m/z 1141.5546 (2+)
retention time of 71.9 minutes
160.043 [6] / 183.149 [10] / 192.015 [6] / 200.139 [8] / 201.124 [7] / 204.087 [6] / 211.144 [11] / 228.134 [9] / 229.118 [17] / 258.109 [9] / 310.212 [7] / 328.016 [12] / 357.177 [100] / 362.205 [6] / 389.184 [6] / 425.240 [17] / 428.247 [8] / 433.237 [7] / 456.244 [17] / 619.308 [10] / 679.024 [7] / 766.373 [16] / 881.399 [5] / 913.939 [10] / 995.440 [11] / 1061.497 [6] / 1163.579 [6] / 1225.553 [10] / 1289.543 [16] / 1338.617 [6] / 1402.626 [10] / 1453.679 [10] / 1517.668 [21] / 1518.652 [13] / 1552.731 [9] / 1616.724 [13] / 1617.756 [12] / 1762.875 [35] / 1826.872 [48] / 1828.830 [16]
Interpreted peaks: [(362.205, "y3 +SQK"), (433.237, "y4 +A"), (619.308, "y6 +GE"), (766.373, "y7 +F"), (881.399, "y8 +D"), (995.440, "y9 +N"), (1289.543, "y11 +M[Oxidation]F"), (1402.626, "y12 +I"), (1517.668, "y13 +D"), (1616.724, "y14 +V"), (1826.872, "y16 +PI"), (913.939, "y16²⁺"), (229.118, "b2 +VE"), (357.177, "b3 +Q"), (456.244, "b4 +V"), (1225.553, "y11-CH4SO"), (1552.731, "y14-CH4SO"), (201.124, "a2"), (428.247, "a4"), (183.149, "internal PI-CO"), (200.139, "internal QV-CO"), (211.144, "internal PI"), (228.134, "internal QV"), (258.109, "internal EQ"), (310.212, "internal VPI"), (425.240, "internal PIVD")]
ID: VEQVPIVDIM[Oxidation]FNDFGEASQK
Reliability: firm
Monoisotopic mass: 2281.0936 Da
Backbone bonds with an ion: 13 of 19
Protein: Collagen alpha-1(V) chain (COL5A1, P20908)
Position in protein: 1807-1826
Species: Homo sapiens

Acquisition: The sample under study is from Homo sapiens. Recorded for this sample: material: dermis (de-epithelialized skin); extract: 0.5 M sodium chloride (loosely bound ECM fraction). enzyme=trypsin. Mass spectrometer: Q Exactive.